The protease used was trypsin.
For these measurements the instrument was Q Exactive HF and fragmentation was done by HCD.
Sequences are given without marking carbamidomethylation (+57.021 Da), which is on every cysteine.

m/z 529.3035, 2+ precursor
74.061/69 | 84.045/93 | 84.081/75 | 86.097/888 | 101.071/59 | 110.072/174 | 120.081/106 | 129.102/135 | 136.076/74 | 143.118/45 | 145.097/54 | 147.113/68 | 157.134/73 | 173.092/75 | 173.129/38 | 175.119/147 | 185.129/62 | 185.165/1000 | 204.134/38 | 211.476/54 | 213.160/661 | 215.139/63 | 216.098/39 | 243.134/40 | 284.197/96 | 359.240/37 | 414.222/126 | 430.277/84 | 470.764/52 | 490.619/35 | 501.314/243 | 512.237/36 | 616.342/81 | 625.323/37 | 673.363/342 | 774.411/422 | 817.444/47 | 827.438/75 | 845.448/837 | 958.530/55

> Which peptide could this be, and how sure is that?
VLATGDAAALR - confident

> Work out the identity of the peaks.
74.061  immonium T
86.097  immonium L/I
145.097  int(AT-28)
157.134  int(LA-28)
173.092  int(AT)
175.119  y1
185.129  int(LA)
185.165  a2
213.160  b2
284.197  b3
359.240  y3
414.222  y9-18^2
430.277  y4
470.764  y10-18^2
501.314  y5
616.342  y6
673.363  y7
774.411  y8
827.438  y9-18
845.448  y9
958.530  y10

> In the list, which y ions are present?
y1, y3, y4, y5, y6, y7, y8, y9 and y10.

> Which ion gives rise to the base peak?
m/z 185.165 is labelled a2, which refers to the first 2 residues (VL), charge 1+, minus CO.

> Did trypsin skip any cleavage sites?
Count: 0.

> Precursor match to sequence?
The calculated m/z comes out at 529.3037, for an error of -0.3 ppm.